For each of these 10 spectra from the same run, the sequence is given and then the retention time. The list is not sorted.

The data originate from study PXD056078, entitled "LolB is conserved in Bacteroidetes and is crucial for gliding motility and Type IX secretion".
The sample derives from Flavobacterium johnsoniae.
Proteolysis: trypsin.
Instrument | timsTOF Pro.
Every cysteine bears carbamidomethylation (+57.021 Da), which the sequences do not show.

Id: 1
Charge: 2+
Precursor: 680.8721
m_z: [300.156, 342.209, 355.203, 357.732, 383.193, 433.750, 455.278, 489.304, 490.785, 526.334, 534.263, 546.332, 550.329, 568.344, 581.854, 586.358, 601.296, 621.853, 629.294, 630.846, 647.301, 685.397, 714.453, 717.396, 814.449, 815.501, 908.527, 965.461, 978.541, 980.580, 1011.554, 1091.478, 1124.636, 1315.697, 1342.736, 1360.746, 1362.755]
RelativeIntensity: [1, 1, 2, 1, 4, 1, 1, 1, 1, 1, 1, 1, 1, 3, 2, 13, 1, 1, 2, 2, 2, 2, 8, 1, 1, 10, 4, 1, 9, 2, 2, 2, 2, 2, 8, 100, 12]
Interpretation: [-17.0265]-QSALYTKPIQTK
Chance of being right: 99%
Other possibilities: none
Interpreted peaks:
357.732	y(6)++
383.193	b(4)+
489.304	y(4)+
546.332	y(9)++
568.344	y(5)-H2O+
581.854	y(10)++
586.358	y(5)+
629.294	b(6)-H2O+
647.301	b(6)+
714.453	y(6)+
815.501	y(7)+
1360.746	p+
Elution time: 26.5 minutes

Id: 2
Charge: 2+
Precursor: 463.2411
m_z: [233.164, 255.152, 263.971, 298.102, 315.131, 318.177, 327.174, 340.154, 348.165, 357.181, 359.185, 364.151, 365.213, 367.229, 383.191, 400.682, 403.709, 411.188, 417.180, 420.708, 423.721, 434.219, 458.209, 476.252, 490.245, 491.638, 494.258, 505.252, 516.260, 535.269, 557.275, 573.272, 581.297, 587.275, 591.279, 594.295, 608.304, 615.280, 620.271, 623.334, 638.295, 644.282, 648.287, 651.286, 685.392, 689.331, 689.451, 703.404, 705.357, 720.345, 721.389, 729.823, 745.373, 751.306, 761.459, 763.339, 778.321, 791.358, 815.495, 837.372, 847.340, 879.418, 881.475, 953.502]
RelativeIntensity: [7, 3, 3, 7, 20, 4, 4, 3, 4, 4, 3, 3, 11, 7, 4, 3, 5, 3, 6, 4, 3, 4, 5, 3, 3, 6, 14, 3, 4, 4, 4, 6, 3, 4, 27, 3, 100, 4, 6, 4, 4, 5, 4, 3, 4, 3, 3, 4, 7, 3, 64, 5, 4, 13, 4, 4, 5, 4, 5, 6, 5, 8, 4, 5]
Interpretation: GFINEAFK
Chance of being right: 95%
Other possibilities: none
Interpreted peaks:
318.177	b(3)+
365.213	y(3)+
476.252	y(4)-H2O+
494.258	y(4)+
591.279	y(5)-NH3+
608.304	y(5)+
615.280	b(6)-NH3+
721.389	y(6)+
Elution time: 33.3 minutes

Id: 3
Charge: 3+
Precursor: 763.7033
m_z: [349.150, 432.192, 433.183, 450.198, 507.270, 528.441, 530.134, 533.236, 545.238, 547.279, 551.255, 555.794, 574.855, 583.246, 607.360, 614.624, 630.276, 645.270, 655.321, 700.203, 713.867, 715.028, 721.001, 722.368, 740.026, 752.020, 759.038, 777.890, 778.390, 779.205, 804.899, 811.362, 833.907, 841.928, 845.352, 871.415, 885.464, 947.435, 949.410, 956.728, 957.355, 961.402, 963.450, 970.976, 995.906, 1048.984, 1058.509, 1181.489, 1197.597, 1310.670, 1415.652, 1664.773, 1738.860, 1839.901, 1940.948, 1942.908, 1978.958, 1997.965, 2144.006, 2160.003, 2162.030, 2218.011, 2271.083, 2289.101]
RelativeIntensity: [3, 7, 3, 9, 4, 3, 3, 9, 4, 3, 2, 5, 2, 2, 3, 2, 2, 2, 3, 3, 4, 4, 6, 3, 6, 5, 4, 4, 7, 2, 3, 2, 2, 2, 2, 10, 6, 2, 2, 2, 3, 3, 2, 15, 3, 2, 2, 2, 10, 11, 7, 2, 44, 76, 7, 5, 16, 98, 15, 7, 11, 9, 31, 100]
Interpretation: AGYGTTGQQDISPQYDYLRR
Chance of being right: 99%
Other possibilities: none
Interpreted peaks:
349.150	b(4)+
432.192	b(5)-H2O+
450.198	b(5)+
507.270	y(7)++
533.236	b(6)-H2O+
547.279	y(8)-NH3++
551.255	b(6)+
555.794	y(8)++
607.360	y(4)+
740.026	y(19)+++
885.464	y(6)+
961.402	b(10)-H2O+
970.976	y(16)++
1048.984	b(19)-H2O++
1197.597	y(9)+
1310.670	y(10)+
1664.773	y(13)-NH3+
1738.860	y(14)+
1839.901	y(15)+
1940.948	y(16)+
1997.965	y(17)+
2144.006	y(18)-NH3+
2218.011	y(19)+
2289.101	p+
Elution time: 29.4 minutes

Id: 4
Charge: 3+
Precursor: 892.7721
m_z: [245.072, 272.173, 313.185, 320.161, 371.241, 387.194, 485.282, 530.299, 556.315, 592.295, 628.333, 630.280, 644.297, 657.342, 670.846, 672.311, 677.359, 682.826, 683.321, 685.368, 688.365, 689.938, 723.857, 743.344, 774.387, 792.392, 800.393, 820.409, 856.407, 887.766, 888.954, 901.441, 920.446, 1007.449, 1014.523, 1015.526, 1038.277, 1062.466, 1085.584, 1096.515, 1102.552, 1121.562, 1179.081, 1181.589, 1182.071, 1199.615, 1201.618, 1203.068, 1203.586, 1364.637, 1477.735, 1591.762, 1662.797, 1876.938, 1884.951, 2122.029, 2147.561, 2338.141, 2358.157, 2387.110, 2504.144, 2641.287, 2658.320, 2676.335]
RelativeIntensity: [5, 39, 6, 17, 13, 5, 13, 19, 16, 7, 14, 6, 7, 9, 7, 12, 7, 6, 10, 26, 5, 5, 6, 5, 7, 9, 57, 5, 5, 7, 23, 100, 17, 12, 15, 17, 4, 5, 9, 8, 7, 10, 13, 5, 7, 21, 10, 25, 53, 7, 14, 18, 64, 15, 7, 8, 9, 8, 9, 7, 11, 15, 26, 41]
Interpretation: FATPIFDGASLDEINALTDEANVPR
Chance of being right: 99%
Other possibilities: none
Interpreted peaks:
272.173	y(2)+
320.161	b(3)+
371.241	y(3)+
485.282	y(4)+
530.299	b(5)+
556.315	y(5)+
677.359	b(6)+
685.368	y(6)+
774.387	b(7)-H2O+
792.392	b(7)+
800.393	y(7)+
901.441	y(8)+
920.446	b(9)+
1014.523	y(9)+
1015.526	y(9)+ M+1
1102.552	b(11)-H2O+
1121.562	y(21)-H2O++
1179.081	y(22)++
1181.589	y(11)-H2O+
1199.615	y(11)+
1364.637	b(13)+
1477.735	b(14)+
1591.762	b(15)+
1662.797	b(16)+
1876.938	b(18)+
1884.951	y(18)+
2387.110	b(23)-H2O+
2676.335	p+
Elution time: 56.4 minutes

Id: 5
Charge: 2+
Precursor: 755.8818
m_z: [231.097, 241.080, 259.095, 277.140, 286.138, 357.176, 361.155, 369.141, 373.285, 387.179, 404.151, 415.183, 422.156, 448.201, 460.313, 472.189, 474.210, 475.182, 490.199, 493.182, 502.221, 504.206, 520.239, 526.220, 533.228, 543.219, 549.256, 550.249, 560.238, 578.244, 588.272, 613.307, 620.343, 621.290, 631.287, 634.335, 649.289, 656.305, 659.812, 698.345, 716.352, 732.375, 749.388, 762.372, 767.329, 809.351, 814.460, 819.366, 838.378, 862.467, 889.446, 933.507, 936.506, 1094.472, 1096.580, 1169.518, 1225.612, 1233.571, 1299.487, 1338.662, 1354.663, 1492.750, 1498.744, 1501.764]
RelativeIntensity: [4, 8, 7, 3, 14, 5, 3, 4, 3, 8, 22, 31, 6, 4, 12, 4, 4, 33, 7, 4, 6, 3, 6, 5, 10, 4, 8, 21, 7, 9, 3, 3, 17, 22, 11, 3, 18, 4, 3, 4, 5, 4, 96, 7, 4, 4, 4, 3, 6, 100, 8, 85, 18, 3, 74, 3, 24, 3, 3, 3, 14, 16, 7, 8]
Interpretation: GVEEYAIECSILK
Chance of being right: 99%
Other possibilities: none
Interpreted peaks:
231.097	internal-EE-CO
241.080	internal-EE-H2O
259.095	internal-EE
286.138	b(3)+
361.155	internal-CSI
373.285	y(3)+
415.183	b(4)+
422.156	internal-EEY
460.313	y(4)+
490.199	internal-IECS
550.249	a(5)+
560.238	b(5)-H2O+
578.244	b(5)+
613.307	y(10)++
620.343	y(5)+
621.290	a(6)+
649.289	b(6)+
749.388	y(6)+
762.372	b(7)+
862.467	y(7)+
933.507	y(8)+
1096.580	y(9)+
1225.612	y(10)+
1354.663	y(11)+
Elution time: 40.8 minutes

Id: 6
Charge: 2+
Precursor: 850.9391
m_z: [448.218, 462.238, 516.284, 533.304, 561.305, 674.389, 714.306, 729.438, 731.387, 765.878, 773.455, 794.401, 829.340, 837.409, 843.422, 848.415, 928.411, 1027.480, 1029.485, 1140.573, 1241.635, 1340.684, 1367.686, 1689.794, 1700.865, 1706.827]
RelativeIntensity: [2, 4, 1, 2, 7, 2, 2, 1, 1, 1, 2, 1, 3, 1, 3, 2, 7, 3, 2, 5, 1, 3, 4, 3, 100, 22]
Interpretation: LGYQVLVVDHEESGR
Chance of being right: 99%
Other possibilities: none
Interpreted peaks:
448.218	y(4)+
462.238	b(4)+
533.304	a(5)+
561.305	b(5)+
674.389	b(6)+
714.306	y(6)+
765.878	y(13)++
773.455	b(7)+
794.401	y(14)++
829.340	y(7)+
928.411	y(8)+
1027.480	y(9)+
1140.573	y(10)+
1367.686	y(12)+
1700.865	p+
Elution time: 31.7 minutes

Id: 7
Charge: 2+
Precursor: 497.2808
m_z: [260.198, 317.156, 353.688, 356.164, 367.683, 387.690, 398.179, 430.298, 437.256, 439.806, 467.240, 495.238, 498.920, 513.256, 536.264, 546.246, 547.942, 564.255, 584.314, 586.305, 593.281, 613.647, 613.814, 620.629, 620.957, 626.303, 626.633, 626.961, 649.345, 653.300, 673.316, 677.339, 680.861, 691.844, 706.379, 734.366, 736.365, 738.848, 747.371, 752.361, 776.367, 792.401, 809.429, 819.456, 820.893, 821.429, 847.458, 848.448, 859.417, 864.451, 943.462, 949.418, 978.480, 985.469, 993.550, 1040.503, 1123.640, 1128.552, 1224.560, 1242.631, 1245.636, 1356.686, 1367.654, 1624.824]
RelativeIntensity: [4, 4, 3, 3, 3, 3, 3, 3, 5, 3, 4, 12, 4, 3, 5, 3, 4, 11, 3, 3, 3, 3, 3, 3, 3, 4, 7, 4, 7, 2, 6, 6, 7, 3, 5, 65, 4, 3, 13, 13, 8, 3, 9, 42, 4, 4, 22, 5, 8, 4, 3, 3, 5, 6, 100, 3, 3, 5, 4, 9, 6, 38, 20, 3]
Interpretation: FREMLGIK
Chance of being right: 90%
Other possibilities: none
Interpreted peaks:
260.198	y(2)+
367.683	b(6)++
430.298	y(4)+
536.264	a(4)+
546.246	b(4)-H2O+
564.255	b(4)+
649.345	a(5)+
677.339	b(5)+
734.366	b(6)+
847.458	b(7)+
993.550	p+
Elution time: 26.9 minutes

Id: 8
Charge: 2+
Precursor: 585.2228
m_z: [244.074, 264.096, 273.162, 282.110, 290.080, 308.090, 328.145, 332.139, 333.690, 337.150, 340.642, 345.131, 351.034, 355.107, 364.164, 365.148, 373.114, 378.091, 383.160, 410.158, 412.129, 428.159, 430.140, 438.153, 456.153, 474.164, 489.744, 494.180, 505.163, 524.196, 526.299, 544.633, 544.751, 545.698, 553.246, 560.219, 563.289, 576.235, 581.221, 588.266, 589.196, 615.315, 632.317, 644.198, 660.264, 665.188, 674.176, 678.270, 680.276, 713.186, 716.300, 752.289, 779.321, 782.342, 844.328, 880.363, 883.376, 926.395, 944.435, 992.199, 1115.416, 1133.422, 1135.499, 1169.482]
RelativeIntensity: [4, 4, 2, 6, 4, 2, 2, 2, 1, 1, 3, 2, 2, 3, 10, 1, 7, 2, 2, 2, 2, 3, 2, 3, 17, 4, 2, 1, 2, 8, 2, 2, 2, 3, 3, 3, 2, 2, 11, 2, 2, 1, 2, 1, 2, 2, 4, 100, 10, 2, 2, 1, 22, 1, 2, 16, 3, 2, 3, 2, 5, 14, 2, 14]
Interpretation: ECTTPGCCGK
Chance of being right: 99%
Other possibilities: none
Interpreted peaks:
290.080	b(2)+
364.164	y(3)+
373.114	b(3)-H2O+
378.091	internal-GCC
474.164	b(4)-H2O+
524.196	y(4)+
581.221	y(5)+
678.270	y(6)+
779.321	y(7)+
880.363	y(8)+
Elution time: 7.3 minutes

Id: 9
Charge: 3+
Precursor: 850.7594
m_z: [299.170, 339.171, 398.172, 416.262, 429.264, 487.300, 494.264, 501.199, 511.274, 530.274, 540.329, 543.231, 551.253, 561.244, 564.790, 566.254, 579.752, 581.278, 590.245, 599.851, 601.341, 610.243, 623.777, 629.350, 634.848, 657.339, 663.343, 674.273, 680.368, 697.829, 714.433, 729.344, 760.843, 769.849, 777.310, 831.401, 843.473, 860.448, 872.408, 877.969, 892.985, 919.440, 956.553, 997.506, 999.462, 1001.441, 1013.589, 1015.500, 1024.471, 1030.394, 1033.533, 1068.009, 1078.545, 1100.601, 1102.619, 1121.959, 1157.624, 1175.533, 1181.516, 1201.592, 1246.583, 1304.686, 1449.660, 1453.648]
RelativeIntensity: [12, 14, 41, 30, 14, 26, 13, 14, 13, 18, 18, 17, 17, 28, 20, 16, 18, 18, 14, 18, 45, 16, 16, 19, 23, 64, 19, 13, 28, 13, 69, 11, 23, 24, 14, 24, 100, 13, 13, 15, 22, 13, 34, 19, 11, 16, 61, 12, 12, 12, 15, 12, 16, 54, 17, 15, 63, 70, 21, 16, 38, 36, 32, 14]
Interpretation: IGMGGAAVSSADTGAFGSGIELNAIQR
Chance of being right: 99%
Other possibilities: none
Interpreted peaks:
299.170	internal-LNA
416.262	y(3)+
487.300	y(4)+
601.341	y(5)+
657.339	b(8)+
714.433	y(6)+
831.401	b(10)+
843.473	y(7)+
860.448	y(17)++
956.553	y(8)+
999.462	b(12)-H2O+
1013.589	y(9)+
1100.601	y(10)+
1157.624	y(11)+
1175.533	b(14)+
1246.583	b(15)+
1304.686	y(12)+
Elution time: 45.2 minutes

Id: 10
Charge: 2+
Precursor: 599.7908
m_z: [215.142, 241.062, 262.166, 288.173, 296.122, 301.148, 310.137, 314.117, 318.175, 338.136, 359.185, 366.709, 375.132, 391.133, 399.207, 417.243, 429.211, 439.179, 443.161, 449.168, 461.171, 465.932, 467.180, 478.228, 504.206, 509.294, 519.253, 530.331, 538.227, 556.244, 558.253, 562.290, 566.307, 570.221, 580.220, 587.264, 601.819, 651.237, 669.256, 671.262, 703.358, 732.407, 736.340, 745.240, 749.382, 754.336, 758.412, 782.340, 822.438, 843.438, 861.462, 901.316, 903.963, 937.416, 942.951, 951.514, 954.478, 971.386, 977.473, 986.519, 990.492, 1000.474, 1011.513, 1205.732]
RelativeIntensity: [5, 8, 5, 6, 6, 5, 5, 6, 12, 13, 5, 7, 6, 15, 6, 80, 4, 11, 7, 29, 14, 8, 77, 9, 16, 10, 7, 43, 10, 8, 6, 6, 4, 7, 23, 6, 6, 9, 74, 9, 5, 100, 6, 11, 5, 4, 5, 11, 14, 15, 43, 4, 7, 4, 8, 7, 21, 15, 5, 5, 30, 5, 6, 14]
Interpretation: [-17.0265]-QPEEMAIVGNK
Chance of being right: 99%
Other possibilities: none
Interpreted peaks:
301.148	y(3)-NH3+
310.137	a(3)+
318.175	y(3)+
338.136	b(3)+
366.709	y(7)++
417.243	y(4)+
449.168	b(4)-H2O+
461.171	internal-EEMA
467.180	b(4)+
530.331	y(5)+
651.237	b(6)-H2O+
669.256	b(6)+
732.407	y(7)+
782.340	b(7)+
843.438	y(8)-H2O+
861.462	y(8)+
990.492	y(9)+
Elution time: 33.9 minutes